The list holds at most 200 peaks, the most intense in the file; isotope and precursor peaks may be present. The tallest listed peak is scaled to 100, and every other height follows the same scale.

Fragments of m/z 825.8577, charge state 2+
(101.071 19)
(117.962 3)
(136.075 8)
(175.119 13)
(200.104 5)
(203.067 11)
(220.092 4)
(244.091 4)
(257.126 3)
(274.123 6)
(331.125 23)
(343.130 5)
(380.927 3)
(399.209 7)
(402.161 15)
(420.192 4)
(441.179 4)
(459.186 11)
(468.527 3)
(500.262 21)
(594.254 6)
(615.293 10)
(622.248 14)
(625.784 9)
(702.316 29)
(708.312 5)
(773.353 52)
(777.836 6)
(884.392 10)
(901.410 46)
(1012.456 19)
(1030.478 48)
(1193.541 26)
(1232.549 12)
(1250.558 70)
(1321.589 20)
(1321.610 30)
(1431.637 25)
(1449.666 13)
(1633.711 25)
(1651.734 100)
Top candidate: SDQAGYQQASDTSHR [confident, 99%]
Modifications: none
Calculated monoisotopic mass: 1649.7030 Da
Matched intensity: 46%
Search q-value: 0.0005
Measured neutral mass: 1649.701 Da
Order taken from the database: S1-D2, S10-D11, S13-H14
Peak annotations:
y1+: 175.119
y3+: 399.209
y4+: 500.262
y6+: 702.316
y7+: 773.353
y8+: 901.410
b2+: 203.067
b3+: 331.125
b4+: 402.161
b5+: 459.186
b6+: 622.248
y8-NH3+: 884.392
y9-NH3+: 1012.456
y13-NH3+: 1431.637
b5-H2O+: 441.179
a6+: 594.254
internal QA: 200.104
internal DQ: 244.091
internal QQ: 257.126
imm Q: 101.071
imm Y: 136.075

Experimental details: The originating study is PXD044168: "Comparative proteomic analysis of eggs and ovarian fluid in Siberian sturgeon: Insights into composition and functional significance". Sample origin: Acipenser baerii. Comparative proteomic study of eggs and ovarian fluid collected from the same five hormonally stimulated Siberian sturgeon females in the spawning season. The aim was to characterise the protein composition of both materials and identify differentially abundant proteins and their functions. Cleaved with trypsin. Instrument of acquisition: Orbitrap Exploris 480.